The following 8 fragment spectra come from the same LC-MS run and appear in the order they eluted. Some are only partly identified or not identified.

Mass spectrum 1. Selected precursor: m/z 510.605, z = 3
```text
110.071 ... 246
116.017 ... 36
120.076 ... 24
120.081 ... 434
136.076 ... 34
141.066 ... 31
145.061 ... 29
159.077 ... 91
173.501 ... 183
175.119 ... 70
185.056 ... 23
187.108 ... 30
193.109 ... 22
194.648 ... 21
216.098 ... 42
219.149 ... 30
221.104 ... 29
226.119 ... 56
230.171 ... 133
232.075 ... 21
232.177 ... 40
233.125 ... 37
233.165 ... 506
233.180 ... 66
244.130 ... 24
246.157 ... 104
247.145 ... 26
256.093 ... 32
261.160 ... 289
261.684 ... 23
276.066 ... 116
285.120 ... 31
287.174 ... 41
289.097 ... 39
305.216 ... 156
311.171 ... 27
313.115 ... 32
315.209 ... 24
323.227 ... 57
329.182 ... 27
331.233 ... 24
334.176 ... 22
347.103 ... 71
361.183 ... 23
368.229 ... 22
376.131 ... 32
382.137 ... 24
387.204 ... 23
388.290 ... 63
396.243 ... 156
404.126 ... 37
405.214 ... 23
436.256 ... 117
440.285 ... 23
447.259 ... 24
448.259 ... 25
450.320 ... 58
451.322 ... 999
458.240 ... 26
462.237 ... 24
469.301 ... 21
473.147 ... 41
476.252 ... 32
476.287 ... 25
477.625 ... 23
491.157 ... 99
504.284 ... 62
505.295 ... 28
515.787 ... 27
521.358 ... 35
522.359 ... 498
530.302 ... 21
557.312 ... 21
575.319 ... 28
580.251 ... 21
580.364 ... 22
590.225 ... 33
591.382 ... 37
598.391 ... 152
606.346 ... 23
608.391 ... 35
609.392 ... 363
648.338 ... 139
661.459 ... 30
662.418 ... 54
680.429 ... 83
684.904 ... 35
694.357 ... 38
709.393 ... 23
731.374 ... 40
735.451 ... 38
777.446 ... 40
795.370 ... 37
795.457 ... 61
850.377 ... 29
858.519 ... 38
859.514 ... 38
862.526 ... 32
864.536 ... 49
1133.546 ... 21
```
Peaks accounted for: y1+ +K(+304.21) (451.322) | y2+ +A (522.359) | y2++ (261.684) | y3+ +S (609.392) | y4+ +A (680.429) | y5+ +D (795.457) | b2+ +LF (261.160) | b4+ +VS (447.259) | b5+ +G (504.284) | b6+ +A (575.319) | b8+ +C(+57.02)D (850.377) | y3-H2O+ (591.382) | y4-H2O+ (662.418) | y5-H2O+ (777.446) | b6-H2O+ (557.312) | a2+ (233.165) | a5+ (476.287) | int AS-H2O (141.066) | int SG (145.061) | int AS (159.077) | int VS (187.108) | int SGA (216.098) | int FV-CO (219.149) | int VSG-H2O (226.119) | int AC(+57.02) (232.075) | int VSG (244.130) | int FV (247.145) | int C(+57.02)D (276.066) | int GAC(+57.02) (289.097) | int FVS (334.176) | int AC(+57.02)D (347.103) | int SGAC(+57.02) (376.131) | int GAC(+57.02)D (404.126) | imm. F (120.081) | intact tag (305.216)
ID: LFVSGAC(+57.02)DASAK(+304.21)
Posterior probability: 0.99
PTMs: carbamidomethylation on C7 and a TMTpro tag on K12 | Matched intensity: 59% | Backbone bonds with an ion: 9 of 11 | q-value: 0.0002 | Protein's organism: Mus musculus

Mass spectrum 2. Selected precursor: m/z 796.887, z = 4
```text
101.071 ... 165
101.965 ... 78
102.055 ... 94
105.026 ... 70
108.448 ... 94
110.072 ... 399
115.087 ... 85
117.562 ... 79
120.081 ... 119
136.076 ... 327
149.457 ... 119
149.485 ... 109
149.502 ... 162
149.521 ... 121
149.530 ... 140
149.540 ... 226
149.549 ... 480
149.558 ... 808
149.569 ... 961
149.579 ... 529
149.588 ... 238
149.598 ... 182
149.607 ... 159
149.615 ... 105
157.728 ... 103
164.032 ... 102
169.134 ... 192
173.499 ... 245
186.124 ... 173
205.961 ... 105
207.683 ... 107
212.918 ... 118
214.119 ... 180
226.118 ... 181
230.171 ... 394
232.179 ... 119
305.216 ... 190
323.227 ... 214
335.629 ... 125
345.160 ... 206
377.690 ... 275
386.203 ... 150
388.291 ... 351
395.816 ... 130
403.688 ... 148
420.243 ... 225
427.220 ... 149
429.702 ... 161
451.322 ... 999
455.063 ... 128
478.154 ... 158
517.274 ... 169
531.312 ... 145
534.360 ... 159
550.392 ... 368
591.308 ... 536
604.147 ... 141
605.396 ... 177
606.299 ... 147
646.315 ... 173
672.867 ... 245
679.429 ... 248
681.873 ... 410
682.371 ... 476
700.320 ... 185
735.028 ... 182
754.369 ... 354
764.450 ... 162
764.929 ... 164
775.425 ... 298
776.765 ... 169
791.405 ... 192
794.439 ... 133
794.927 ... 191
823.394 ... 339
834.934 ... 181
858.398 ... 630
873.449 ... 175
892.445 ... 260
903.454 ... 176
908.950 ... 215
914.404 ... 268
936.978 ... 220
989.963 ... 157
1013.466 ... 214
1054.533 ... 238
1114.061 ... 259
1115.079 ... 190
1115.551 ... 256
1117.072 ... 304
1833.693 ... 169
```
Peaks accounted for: y4+ (517.274) | y5+ +E (646.315) | y7+ +PD (858.398) | y7++ (429.702) | y11++ (834.934) | y12++ +D (892.445) | b1+ +(+304.21)-N(+0.98) (420.243) | b3+ +GN (591.308) | b4+ +Y (754.369) | b5+ +C(+57.02) (914.404) | b6+ +V (1013.466) | y3-NH3+ (386.203) | imm. Q (101.071) | imm. E (102.055) | imm. Y (136.076) | intact tag (305.216)
ID: (+304.21)-N(+0.98)GNYC(+57.02)VLQM(+15.99)DQSYK(+304.21)PDENEVR
Posterior probability: 0.98
PTMs: a TMTpro tag on the N-terminus, deamidation on N1, carbamidomethylation on C5, oxidation on M9 and a TMTpro tag on K14 | Matched intensity: 19% | Backbone bonds with an ion: 10 of 20 | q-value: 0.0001 | Protein's organism: Mus musculus

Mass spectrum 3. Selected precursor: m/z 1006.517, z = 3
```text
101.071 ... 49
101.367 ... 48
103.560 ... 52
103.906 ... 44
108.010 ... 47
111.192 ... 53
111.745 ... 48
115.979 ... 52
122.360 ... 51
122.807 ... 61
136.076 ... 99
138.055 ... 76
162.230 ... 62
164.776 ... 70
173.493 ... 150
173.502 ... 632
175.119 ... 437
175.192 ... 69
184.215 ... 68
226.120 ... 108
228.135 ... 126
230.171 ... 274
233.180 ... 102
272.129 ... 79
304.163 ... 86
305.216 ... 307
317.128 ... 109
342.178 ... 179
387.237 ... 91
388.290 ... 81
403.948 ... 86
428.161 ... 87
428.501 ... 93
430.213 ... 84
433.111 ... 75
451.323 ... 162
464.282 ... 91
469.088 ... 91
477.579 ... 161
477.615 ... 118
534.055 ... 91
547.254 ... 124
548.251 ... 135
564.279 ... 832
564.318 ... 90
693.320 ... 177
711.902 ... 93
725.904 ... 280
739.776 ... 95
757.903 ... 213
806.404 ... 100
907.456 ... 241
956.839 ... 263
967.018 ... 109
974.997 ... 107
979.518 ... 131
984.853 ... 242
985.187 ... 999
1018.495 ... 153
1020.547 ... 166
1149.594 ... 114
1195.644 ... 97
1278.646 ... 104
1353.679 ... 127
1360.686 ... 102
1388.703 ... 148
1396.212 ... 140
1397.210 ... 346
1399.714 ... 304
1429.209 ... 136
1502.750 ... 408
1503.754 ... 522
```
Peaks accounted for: y1+ +R (175.119) | y2+ +E (304.163) | y4+ +PY (564.279) | y5+ +E (693.320) | y6+ +L (806.404) | y7+ +T (907.456) | y8+ +L (1020.547) | y9+ +Q(+0.98) (1149.594) | y10+ +E (1278.646) | y12+ +PQ (1503.754) | b2+ +(+304.21)-MQ (564.318) | b7++ (757.903) | y4-NH3+ (547.254) | y11-H2O+ (1388.703) | b6-CH4SO+ (1018.495) | p-CH4SO+++ (985.187) | imm. Q (101.071) | imm. Y (136.076) | intact tag (305.216)
ID: (+304.21)-MQQENM(+15.99)K(+304.21)PQEQ(+0.98)LTLEPYER
Posterior probability: 0.45
Close rivals: (+304.21)-MQQENM(+15.99)K(+304.21)PQEQLTLEPYER as its M+1 isotope (confidence 0.40); (+304.21)-M(+15.99)QQENMK(+304.21)PQEQ(+0.98)LTLEPYER (confidence 0.10)
Protein's organism: Mus musculus

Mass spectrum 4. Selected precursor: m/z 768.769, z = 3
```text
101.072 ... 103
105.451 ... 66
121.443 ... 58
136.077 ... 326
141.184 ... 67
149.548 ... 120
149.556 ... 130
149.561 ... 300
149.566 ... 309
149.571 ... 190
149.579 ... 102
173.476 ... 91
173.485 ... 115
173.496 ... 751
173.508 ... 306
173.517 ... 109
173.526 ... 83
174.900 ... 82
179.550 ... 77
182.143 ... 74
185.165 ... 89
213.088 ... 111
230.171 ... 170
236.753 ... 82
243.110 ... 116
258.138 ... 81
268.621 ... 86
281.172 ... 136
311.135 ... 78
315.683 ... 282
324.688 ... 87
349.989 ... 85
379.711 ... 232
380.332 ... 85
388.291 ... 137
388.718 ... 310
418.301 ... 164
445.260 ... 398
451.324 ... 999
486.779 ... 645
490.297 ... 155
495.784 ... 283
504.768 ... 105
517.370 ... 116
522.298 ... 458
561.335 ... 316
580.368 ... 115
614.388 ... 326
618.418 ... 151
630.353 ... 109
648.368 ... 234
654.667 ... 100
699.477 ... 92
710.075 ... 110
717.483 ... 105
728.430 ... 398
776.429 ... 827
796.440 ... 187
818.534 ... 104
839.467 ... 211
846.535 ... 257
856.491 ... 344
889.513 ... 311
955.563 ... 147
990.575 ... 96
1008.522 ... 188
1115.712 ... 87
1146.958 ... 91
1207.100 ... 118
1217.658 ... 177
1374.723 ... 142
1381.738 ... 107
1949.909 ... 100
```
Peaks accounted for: y1+ +K(+304.21) (451.324) | y2+ +Y (614.388) | y3+ +N (728.430) | y4+ +Q (856.491) | y5+ +V (955.563) | b2+ +(+304.21)-GQ (490.297) | b3+ +A (561.335) | b4+ +S (648.368) | b5+ +Q (776.429) | b6+ +I (889.513) | y4-NH3+ (839.467) | b4-H2O+ (630.353) | b10-H2O+ (1217.658) | imm. Q (101.072) | imm. Y (136.077)
ID: (+304.21)-GQASQITASSLVQNYK(+304.21) as its M+1 isotope
Posterior probability: 0.99
PTMs: a TMTpro tag on the N-terminus and a TMTpro tag on K16 | Matched intensity: 34% | Backbone bonds with an ion: 10 of 15 | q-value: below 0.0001 | Protein's organism: Mus musculus

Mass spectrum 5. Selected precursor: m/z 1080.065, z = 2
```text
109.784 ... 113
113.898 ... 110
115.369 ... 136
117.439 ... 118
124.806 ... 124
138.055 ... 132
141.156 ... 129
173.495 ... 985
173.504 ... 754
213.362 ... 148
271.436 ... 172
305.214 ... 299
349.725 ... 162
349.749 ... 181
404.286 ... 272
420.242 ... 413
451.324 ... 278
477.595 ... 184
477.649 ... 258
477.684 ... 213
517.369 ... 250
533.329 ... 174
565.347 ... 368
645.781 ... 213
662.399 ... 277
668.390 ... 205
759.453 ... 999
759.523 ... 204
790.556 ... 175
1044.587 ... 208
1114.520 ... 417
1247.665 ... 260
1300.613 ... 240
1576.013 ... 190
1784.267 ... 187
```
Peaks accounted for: y5+ (565.347) | y6+ +P (662.399) | y7+ +P (759.453) | y9+ +WV (1044.587) | b1+ +(+304.21)-D (420.242) | b2+ +L (533.329) | b7+ (1114.520) | b8+ +W (1300.613) | a3+ (668.390) | intact tag (305.214)
ID: (+304.21)-DLYTDSDWVPPPPPVR as its M+1 isotope
Posterior probability: 0.90
PTMs: a TMTpro tag on the N-terminus | Matched intensity: 38% | Backbone bonds with an ion: 7 of 15 | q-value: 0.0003 | Protein's organism: Mus musculus

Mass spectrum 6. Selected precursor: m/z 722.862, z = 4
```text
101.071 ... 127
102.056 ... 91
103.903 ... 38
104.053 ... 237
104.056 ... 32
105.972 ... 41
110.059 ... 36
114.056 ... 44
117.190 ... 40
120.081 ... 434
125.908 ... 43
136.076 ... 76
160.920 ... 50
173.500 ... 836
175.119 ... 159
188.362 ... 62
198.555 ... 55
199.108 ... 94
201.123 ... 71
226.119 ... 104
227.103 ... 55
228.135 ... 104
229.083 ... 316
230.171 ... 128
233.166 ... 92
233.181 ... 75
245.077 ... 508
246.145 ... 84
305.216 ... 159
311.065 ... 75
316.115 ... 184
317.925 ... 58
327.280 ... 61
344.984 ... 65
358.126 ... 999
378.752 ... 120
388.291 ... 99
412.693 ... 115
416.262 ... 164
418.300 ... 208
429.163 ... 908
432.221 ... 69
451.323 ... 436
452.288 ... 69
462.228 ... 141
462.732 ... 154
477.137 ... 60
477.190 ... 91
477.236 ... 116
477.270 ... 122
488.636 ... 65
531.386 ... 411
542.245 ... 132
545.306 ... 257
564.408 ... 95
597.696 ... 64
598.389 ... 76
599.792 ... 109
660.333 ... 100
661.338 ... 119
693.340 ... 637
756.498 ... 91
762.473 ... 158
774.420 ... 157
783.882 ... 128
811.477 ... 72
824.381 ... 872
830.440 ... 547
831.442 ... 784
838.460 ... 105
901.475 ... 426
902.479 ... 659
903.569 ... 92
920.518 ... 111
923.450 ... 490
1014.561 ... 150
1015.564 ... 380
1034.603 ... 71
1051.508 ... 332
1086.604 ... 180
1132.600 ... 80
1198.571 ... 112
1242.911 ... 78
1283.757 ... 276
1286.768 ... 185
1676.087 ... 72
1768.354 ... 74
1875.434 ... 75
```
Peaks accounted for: y1+ +K(+304.21) (451.323) | y6+ (838.460) | y13++ (783.882) | b1+ +(+304.21)-I (418.300) | b2+ +I (531.386) | b4+ +PQ (756.498) | b5+ +F (903.569) | b6+ +M (1034.603) | imm. Q (101.071) | imm. M (104.053) | imm. F (120.081) | intact tag (305.216)
ID: (+304.21)-IIPQFMC(+57.02)QGGDFTNHN(+0.98)GTGGK(+304.21)
Posterior probability: 0.75

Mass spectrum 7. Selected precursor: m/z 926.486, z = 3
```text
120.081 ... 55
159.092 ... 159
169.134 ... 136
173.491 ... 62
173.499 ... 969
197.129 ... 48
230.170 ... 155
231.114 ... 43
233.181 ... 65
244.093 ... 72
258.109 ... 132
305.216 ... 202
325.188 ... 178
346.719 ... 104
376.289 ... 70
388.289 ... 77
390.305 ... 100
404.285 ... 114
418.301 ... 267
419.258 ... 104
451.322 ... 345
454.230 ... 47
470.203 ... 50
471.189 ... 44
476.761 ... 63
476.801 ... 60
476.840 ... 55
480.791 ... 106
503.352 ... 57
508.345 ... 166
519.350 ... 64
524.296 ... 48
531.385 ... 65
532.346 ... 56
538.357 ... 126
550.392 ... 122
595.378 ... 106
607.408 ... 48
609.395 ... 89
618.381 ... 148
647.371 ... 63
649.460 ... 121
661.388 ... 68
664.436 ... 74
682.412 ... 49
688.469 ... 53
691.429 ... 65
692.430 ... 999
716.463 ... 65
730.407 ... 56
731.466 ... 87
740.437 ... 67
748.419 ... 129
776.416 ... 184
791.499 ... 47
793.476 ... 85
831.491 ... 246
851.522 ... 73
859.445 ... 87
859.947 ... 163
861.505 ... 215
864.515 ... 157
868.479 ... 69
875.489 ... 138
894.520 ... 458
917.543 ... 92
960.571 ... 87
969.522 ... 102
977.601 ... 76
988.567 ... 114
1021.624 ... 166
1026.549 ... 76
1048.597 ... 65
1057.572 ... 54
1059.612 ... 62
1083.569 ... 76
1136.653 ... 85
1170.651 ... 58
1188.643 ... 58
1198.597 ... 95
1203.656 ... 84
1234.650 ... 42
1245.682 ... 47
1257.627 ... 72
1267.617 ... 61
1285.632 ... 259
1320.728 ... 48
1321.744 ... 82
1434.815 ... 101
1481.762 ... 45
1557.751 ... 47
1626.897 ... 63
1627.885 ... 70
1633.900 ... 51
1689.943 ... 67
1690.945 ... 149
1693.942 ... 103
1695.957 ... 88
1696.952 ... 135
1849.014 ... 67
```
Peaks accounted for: y1+ +K(+304.21) (451.322) | y2+ +S (538.357) | y3+ +G (595.378) | y4+ +P (692.430) | y4++ (346.719) | y5+ +V (791.499) | b1+ +(+304.21)-I (418.301) | b2+ +T (519.350) | b3+ +Y (682.412) | b5+ +GE (868.479) | b6+ +T (969.522) | b7+ +G (1026.549) | b8+ +G (1083.569) | b9+ +N(+0.98) (1198.597) | b10+ +S (1285.632) | b12+ +PV (1481.762) | b10-H2O+ (1267.617) | a1+ (390.305) | int PVQ (325.188) | int PVQE (454.230) | imm. F (120.081) | intact tag (305.216)
ID: (+304.21)-ITYGETGGN(+0.98)SPVQEFTVPGSK(+304.21)
Posterior probability: 0.99
PTMs: a TMTpro tag on the N-terminus, deamidation on N9 and a TMTpro tag on K21 | Matched intensity: 30% | Backbone bonds with an ion: 15 of 20 | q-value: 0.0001 | Protein's organism: Mus musculus

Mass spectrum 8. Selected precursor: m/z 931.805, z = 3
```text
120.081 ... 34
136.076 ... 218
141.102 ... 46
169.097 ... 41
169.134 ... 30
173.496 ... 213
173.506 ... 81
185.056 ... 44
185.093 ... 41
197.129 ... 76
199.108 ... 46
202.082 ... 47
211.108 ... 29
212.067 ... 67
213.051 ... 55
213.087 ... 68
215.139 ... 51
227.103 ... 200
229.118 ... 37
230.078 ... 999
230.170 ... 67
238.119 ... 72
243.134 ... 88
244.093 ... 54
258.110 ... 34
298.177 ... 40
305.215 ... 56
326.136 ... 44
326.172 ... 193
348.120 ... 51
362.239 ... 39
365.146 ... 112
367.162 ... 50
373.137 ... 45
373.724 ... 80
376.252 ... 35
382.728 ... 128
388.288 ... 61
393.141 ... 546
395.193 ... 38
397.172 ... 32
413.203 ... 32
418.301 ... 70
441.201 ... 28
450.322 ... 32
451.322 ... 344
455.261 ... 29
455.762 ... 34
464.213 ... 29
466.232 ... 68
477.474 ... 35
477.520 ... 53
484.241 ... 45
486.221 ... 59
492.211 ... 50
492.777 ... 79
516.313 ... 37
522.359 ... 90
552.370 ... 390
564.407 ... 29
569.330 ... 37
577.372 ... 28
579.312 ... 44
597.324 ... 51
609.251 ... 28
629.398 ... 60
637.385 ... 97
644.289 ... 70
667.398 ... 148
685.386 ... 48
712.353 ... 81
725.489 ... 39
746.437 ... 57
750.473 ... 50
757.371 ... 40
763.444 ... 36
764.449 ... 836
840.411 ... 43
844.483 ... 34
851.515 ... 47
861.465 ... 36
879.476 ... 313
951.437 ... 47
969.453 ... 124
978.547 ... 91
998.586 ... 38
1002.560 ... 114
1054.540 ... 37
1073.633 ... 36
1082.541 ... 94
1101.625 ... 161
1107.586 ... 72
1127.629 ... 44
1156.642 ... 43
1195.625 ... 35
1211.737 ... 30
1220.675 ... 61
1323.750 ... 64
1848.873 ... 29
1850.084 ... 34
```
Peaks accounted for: y1+ +K(+304.21) (451.322) | y2+ +T (552.370) | y3+ +D (667.398) | y4+ +P (764.449) | y4++ (382.728) | y5+ +D (879.476) | y6+ +V (978.547) | y7+ +E (1107.586) | y8+ +I (1220.675) | b2+ +DN (230.078) | b3+ +Y (393.141) | b4+ +V (492.211) | y4-H2O+ (746.437) | y4-H2O++ (373.724) | y5-H2O+ (861.465) | b2-H2O+ (212.067) | b2-NH3+ (213.051) | a2+ (202.082) | a3+ (365.146) | a4+ (464.213) | int VP-CO (169.134) | int DP-CO (185.093) | int VP (197.129) | int PE-CO (199.108) | int EV-H2O (211.108) | int DP (213.087) | int EI-CO (215.139) | int PE (227.103) | int EV (229.118) | int EI (243.134) | int DQ (244.093) | int QE (258.110) | int VPE (326.172) | int DQE (373.137) | int PEVS (413.203) | int EVDP (441.201) | int PEVSA (484.241) | int LDQE (486.221) | int PEVSAL (597.324) | imm. Y (136.076) | intact tag (305.215)
ID: DNYVPEVSALDQEIIEVDPDTK(+304.21)
Posterior probability: 0.99
PTMs: a TMTpro tag on K22 | Matched intensity: 65% | Backbone bonds with an ion: 11 of 21 | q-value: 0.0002 | Protein's organism: Mus musculus

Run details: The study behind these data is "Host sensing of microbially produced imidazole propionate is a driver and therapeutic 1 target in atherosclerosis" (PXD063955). Organism: Mus musculus. Peptides were produced with trypsin as the protease. Fragmentation: HCD; instrument: Orbitrap Fusion.